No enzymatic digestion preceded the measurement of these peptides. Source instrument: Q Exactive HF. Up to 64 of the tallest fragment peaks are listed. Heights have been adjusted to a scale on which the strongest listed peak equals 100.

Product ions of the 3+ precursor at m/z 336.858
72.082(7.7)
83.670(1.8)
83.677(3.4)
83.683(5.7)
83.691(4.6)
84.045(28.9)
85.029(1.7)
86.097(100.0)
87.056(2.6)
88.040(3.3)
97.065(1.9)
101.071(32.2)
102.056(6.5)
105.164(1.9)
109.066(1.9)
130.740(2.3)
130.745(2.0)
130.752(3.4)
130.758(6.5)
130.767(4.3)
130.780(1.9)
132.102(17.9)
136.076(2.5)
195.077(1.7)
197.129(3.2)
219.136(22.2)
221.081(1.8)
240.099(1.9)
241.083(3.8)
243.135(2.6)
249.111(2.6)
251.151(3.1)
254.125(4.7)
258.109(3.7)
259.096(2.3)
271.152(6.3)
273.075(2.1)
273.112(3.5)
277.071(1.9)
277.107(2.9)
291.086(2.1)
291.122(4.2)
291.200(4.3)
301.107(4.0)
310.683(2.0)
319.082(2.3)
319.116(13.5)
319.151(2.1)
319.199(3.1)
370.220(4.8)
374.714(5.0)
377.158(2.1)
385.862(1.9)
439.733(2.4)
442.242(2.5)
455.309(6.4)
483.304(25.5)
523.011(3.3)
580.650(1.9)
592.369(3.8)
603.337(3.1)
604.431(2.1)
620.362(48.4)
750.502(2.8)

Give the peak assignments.
y1 +L at 132.102 | b2 +NR at 271.152 | b3 +V at 370.220 | b4 +L at 483.304 | b5 +H at 620.362 | b5++ at 310.683 | b6++ +Q at 374.714 | y2-H2O at 243.135 | b2-NH3 at 254.125 | b5-NH3 at 603.337 | a1 at 87.056 | a4 at 455.309 | a5 at 592.369 | internal QE-H2O at 240.099 | internal LH at 251.151 | internal QE at 258.109 | Imm-V at 72.082 | Imm-E-H2O at 84.045 | Imm-L/I at 86.097 | Imm-Q at 101.071 | Imm-E at 102.056

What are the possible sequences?
#1 NRVLHQEL, probability 0.99